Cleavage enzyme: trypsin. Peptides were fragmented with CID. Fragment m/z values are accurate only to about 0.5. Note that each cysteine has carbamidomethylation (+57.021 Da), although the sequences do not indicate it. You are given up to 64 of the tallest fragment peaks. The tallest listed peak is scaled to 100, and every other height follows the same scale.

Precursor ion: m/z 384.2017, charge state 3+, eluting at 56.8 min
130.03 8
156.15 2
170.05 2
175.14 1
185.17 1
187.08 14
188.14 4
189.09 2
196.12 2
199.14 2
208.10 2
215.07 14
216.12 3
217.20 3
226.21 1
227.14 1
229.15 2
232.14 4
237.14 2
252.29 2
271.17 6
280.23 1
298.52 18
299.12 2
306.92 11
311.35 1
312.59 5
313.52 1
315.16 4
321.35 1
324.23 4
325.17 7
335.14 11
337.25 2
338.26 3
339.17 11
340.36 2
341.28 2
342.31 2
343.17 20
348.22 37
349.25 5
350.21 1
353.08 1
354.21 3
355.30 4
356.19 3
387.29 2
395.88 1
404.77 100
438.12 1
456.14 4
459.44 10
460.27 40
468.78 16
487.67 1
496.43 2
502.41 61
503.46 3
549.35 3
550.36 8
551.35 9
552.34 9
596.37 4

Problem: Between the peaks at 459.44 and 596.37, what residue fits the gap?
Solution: gap=136.93; residue=histidine (H); residue mass=137.06

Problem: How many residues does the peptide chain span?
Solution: The peptide has 8 residues.

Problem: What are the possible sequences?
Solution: [Formyl]-WQIVHFHR
Confidence: fairly high

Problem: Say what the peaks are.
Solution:
- a1, 187.08
- b1, 215.07
- y4++, 298.52
- a2, 315.16
- b2-H2O, 325.17
- b2, 343.17
- y5++, 348.22
- y6++, 404.77
- y3, 459.44
- y7++, 468.78
- y4, 596.37